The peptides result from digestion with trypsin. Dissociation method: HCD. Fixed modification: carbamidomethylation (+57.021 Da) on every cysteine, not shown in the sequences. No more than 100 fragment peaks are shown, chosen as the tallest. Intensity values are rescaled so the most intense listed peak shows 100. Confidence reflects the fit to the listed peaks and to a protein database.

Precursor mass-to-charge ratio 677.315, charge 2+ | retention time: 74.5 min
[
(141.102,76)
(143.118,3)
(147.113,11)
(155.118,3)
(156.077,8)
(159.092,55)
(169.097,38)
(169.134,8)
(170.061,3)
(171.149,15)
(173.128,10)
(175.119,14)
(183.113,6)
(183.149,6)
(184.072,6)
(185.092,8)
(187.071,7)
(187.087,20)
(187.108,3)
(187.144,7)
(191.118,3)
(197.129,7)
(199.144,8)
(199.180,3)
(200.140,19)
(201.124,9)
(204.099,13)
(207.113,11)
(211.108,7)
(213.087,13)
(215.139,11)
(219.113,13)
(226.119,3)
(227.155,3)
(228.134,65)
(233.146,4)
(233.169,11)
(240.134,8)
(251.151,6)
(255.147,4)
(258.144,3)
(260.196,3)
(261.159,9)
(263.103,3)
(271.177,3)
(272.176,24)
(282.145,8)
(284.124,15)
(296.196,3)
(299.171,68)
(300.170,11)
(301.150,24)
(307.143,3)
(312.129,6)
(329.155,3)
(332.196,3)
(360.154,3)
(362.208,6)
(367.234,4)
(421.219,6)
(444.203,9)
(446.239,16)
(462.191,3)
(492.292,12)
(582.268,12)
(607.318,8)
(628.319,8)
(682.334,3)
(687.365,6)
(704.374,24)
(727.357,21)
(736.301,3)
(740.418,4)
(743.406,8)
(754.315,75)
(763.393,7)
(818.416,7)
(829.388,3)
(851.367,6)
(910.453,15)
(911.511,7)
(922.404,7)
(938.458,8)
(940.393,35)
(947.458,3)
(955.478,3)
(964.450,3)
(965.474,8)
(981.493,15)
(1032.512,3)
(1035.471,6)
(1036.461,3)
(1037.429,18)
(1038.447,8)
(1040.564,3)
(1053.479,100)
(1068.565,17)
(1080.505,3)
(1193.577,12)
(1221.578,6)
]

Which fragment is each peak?
ion	m/z
y2	204.099
y3	301.150
b2	300.170
b5	628.319
b7	938.458
b8	1053.479
b10	1221.578
y2-NH3	187.071
y3-NH3	284.124
y9-NH3	1037.429
b8-H2O	1035.471
b8-NH3	1036.461
a2	272.176
a7	910.453
a10	1193.577
int GDR	329.155
int FDP	360.154
int DRYF	582.268
immonium W	159.092

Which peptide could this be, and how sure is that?
LWGDRYFDPAN - 99%